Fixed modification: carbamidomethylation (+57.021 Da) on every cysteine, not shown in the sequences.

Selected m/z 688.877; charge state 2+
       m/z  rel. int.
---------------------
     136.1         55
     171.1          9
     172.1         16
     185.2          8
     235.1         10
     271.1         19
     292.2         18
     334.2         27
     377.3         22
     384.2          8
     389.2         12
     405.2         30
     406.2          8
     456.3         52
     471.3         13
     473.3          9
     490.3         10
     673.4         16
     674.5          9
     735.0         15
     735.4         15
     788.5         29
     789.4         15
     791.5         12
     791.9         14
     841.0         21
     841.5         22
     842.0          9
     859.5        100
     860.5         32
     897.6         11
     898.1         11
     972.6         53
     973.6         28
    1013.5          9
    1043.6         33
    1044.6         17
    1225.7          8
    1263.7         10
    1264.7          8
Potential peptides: {"IGYAIADANVIEK": "99%"}
Mods: none
Explained intensity: 68%
Bonds covered: 8 of 12
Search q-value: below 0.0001
Source protein: Aminotransferase (Nmar_0546, A9A229)
Location: 318-330
Protein's organism: Nitrosopumilus maritimus
Precursor neutral mass: 1375.739 Da
Order not fixed by the main ion series: A8-V10, I11-K13
Ions assigned:
| m/z | ion |
|---|---|
| 389.2 | y3 |
| 673.4 | y6 |
| 788.5 | y7 |
| 859.5 | y8 |
| 972.6 | y9 |
| 1043.6 | y10 |
| 1263.7 | y12 |
| 171.1 | b2 |
| 334.2 | b3 |
| 405.2 | b4 |
| 471.3 | y4-NH3 |
| 841.5 | y8-H2O |
| 377.3 | a4 |
| 490.3 | a5 |
| 136.1 | immonium Y |
| 406.2 | b4 M+1 |
| 674.5 | y6 M+1 |
| 789.4 | y7 M+1 |
| 860.5 | y8 M+1 |
| 973.6 | y9 M+1 |
| 1044.6 | y10 M+1 |
| 1264.7 | y12 M+1 |

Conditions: Source species: Nitrosopumilus maritimus SCM1. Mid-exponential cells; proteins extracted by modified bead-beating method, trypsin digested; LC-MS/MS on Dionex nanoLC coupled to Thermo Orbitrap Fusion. Experimental condition: strain: SCM1; material: whole cells; medium: trace metal clean medium with 1 mM ammonia. Digestion of the proteins employed trypsin. Recorded on Orbitrap Fusion. Low-resolution MS/MS; allow 0.5 m/z on fragment masses.